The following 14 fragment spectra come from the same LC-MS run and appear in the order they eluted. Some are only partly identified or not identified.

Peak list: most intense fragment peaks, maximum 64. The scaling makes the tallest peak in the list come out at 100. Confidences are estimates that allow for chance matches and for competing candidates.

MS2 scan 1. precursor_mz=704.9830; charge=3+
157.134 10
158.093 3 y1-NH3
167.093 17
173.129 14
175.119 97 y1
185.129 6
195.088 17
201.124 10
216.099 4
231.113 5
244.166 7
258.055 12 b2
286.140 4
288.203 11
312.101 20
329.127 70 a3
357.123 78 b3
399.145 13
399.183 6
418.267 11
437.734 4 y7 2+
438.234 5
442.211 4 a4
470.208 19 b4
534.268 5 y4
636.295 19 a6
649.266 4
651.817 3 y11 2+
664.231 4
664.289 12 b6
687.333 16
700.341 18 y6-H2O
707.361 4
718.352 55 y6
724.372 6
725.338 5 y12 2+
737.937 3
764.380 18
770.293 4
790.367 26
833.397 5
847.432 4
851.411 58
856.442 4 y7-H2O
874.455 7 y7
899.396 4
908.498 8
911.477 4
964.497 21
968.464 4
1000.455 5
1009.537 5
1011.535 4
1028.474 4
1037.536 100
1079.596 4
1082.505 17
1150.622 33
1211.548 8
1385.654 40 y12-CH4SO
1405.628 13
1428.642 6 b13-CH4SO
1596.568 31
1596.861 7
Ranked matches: {"C[+57.0215]N[-17.0265]VLGHM[+15.9949]QQGDRPSPFDR": 0.75}
Measured neutral mass: 2111.927 Da

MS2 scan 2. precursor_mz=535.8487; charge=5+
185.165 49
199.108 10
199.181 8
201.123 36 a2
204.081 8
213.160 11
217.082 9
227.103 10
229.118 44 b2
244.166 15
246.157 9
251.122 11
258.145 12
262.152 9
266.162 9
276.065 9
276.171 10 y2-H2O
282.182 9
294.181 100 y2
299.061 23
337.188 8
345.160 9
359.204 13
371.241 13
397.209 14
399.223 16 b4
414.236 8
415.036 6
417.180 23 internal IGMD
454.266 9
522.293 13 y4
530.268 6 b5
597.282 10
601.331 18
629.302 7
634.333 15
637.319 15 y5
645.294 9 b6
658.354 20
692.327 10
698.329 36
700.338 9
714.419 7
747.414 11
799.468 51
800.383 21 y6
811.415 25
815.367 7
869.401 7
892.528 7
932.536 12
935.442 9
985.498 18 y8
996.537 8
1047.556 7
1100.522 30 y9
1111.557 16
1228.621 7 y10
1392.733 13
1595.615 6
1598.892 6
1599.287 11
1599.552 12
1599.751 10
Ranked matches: {"VEIGMDC[+57.0215]AASEFHKN[+0.9840]GKYDLDFK": 0.90}
Precursor error: +1.0 ppm; Bonds covered: 11 of 22; Measured neutral mass: 2674.207 Da

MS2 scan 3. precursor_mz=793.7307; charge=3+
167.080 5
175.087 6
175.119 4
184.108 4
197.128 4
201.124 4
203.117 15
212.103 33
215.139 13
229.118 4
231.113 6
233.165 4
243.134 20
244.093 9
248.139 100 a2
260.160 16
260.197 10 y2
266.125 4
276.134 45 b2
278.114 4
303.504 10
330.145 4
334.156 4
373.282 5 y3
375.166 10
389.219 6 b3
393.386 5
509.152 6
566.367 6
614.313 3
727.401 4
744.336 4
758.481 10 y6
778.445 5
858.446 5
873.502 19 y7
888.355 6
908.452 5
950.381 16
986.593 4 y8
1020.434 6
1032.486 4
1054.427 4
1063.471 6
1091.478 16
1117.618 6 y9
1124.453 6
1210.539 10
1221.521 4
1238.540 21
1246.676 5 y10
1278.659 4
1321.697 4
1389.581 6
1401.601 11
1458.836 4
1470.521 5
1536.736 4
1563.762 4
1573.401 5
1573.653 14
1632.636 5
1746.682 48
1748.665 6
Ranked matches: {"[+57.0215]-AFLEIDADSNEMIDKQELIK": 0.40}
Measured neutral mass: 2378.170 Da

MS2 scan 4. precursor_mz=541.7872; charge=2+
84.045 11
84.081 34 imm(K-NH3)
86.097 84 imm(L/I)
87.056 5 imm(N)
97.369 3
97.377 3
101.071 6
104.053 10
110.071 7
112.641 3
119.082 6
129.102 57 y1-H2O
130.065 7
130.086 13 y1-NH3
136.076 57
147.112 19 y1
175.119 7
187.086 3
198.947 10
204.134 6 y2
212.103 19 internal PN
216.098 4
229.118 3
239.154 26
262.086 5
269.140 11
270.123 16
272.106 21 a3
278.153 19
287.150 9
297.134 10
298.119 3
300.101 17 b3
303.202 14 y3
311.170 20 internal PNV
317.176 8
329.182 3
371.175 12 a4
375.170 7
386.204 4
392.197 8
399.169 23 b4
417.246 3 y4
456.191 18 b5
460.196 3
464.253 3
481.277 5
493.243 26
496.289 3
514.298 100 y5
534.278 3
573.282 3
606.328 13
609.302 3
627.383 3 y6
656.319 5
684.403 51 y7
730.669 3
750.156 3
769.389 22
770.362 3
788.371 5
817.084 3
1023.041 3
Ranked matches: {"C[+39.9949]GVVGLPNVGK": 0.70}
Measured neutral mass: 1081.560 Da

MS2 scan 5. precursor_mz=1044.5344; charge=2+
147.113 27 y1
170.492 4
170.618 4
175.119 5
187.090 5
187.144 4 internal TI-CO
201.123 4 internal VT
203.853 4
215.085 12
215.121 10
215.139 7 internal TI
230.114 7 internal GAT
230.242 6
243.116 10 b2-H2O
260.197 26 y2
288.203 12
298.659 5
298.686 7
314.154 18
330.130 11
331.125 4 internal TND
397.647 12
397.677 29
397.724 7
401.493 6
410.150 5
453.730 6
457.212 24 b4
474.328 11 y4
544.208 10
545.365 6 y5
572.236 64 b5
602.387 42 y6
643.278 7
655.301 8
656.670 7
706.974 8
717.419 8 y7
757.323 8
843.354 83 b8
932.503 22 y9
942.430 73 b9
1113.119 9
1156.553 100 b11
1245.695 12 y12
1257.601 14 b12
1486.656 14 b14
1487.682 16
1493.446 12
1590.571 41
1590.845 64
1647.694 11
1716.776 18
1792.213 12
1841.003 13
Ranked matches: {"M[+15.9949]LVD[-18.0106]DVGDVTITNDGATILK": 0.65, "M[+15.9949]LVDD[-18.0106]VGDVTITNDGATILK": 0.10}
Measured neutral mass: 2087.054 Da

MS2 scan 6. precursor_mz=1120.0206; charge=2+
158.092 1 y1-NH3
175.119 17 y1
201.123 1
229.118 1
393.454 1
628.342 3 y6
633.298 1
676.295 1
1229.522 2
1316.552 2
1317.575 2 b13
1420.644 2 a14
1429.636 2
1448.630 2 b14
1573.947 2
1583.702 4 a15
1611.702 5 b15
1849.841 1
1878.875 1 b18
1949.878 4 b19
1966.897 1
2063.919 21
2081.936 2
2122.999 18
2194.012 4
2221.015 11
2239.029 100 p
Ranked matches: {"DLYSNTVLSGGSTMYPGIADR plus a sodium ion in place of a proton (+21.982 Da), site not determined": 0.40}
Measured neutral mass: 2238.027 Da

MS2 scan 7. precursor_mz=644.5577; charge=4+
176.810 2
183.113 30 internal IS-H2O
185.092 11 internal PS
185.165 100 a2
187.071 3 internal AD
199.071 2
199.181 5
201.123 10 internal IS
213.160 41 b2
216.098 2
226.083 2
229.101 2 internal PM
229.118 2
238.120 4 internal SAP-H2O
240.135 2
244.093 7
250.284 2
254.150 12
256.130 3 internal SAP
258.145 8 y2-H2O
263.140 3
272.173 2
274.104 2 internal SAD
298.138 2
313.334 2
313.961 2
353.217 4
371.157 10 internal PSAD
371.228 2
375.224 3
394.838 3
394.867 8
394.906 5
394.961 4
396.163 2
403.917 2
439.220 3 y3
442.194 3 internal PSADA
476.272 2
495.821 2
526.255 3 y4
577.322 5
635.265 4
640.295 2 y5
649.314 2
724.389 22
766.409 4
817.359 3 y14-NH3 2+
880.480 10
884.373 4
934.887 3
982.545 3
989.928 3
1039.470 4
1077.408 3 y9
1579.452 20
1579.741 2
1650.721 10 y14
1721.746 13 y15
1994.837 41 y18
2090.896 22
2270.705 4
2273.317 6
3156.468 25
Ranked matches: {"VIISAPSADAPMFVVGVNENSYEK with a calcium ion in place of two protons (+37.947 Da) (unlocalised)": 0.40}
Measured neutral mass: 2574.202 Da

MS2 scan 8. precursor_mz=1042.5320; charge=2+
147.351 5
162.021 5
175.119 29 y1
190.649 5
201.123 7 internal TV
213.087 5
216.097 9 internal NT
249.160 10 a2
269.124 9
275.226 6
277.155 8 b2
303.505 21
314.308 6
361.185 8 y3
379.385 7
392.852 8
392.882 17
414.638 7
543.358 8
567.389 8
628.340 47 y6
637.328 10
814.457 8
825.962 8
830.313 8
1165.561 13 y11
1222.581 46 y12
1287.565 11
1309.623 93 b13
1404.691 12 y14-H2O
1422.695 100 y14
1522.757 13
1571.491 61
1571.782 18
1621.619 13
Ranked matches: {"LYANTVLSGGTTMFPGIADR": 0.90}
Precursor error: +4.1 ppm; Bonds covered: 8 of 19; Taxon: Schistosoma mansoni; Measured neutral mass: 2083.049 Da

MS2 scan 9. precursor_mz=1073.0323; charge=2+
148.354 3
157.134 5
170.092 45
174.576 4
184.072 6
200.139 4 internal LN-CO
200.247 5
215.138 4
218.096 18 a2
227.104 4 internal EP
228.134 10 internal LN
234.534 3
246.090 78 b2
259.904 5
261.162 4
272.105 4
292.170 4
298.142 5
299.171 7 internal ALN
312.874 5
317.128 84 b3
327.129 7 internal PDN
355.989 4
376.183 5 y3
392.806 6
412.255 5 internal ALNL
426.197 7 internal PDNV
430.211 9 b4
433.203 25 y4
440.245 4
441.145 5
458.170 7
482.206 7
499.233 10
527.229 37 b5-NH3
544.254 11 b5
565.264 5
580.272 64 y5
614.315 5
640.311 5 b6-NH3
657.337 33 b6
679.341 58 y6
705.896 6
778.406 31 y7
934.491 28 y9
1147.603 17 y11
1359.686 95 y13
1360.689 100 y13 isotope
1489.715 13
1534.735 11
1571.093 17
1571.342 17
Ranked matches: {"[+57.0215]-GMALNLEPDNVGVVVFGNDK": 0.65, "GM[+57.0215]ALNLEPDNVGVVVFGNDK": 0.05}
Measured neutral mass: 2144.050 Da

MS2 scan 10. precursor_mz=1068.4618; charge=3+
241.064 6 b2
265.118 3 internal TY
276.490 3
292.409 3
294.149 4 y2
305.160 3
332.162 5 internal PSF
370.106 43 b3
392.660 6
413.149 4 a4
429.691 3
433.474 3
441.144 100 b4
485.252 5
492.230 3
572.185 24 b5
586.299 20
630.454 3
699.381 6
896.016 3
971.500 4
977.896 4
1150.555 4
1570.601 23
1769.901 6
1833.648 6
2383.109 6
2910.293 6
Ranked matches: {"C[+39.9949]PEAMLQPSFLGMEC[+57.0215]SGIHETTYSSIM[+15.9949]K": 0.35}
Measured neutral mass: 3202.364 Da

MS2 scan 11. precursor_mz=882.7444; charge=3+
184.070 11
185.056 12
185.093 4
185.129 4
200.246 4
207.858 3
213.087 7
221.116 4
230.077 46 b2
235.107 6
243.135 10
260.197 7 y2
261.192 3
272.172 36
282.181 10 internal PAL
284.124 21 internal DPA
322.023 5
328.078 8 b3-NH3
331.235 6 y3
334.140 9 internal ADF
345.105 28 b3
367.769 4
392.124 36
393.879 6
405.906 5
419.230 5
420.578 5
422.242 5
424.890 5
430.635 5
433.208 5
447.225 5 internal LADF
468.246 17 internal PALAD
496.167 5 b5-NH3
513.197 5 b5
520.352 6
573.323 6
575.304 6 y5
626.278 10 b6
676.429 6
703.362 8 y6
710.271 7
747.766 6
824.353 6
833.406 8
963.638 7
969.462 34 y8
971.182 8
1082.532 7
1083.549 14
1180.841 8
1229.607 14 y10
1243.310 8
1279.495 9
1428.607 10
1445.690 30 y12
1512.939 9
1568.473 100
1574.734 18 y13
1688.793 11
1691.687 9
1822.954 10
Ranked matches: {"NN[+0.9840]DPALADFIESEFLHEQEDAIK": 0.70, "N[+0.9840]NDPALADFIESEFLHEQEDAIK": 0.30}
Measured neutral mass: 2645.211 Da

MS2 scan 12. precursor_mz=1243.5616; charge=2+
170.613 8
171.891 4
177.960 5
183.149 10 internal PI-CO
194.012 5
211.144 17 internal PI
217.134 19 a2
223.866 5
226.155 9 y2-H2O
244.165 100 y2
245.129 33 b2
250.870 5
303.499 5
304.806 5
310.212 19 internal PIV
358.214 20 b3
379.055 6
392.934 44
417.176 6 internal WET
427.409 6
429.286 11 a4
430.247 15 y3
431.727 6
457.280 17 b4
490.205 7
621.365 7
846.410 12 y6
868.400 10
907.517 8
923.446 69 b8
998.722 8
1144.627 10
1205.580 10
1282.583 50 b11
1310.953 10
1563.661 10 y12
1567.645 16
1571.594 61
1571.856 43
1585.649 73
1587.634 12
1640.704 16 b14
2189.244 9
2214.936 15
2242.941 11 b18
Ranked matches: {"FPIVSIEDPFDQDDWETWPK and a sodium ion in place of a proton (+21.982 Da), position not fixed by the fragments": 0.40}
Measured neutral mass: 2485.109 Da

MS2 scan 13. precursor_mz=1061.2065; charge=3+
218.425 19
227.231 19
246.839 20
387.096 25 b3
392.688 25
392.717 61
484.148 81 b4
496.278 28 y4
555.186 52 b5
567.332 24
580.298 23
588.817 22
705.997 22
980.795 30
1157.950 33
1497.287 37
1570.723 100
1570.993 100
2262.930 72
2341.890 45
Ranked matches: {"C[+57.0215]N[-17.0265]EPAVWSLLAHAQLAQGSIKEAIDSYVK": 0.40}
Measured neutral mass: 3180.598 Da

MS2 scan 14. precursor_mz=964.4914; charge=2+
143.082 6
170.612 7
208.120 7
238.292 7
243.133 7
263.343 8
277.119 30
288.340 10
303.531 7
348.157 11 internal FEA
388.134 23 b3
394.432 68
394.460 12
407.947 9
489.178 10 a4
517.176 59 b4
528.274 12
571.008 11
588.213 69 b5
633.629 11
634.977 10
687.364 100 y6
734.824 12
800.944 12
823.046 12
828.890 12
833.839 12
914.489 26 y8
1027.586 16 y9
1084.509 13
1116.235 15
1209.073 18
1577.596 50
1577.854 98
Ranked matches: {"C[+39.9949]PFEAISIINLPSNLEK": 0.40}
Measured neutral mass: 1926.968 Da

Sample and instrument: Taxonomy: Schistosoma mansoni. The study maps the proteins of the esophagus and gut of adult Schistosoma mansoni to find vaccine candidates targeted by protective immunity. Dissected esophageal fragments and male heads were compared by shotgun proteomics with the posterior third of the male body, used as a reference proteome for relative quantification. Experimental condition: material: esophageal fragment; time: adult, 45 days after mouse infection. Cleaved with trypsin.